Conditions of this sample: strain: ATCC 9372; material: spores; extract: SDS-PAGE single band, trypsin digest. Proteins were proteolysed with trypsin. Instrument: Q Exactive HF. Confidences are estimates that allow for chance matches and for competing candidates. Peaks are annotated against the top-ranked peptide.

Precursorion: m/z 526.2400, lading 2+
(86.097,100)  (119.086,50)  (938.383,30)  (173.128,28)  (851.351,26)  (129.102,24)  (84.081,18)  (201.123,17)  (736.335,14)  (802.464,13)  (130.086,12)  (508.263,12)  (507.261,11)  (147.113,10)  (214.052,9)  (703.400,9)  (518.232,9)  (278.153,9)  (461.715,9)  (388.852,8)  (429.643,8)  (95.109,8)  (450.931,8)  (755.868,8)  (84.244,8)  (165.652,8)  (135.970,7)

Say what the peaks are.
imm. K-17 = 84.081, imm. L/I = 86.097, y1-18 = 129.102, y1-17 = 130.086, y1 = 147.113, a2 = 173.128, b2 = 201.123, y2 = 278.153, y4 = 507.261, y6 = 736.335, y7 = 851.351, y8 = 938.383

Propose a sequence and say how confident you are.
{"LSDNDTQMK": "very strong"}

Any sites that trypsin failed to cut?
The peptide contains none.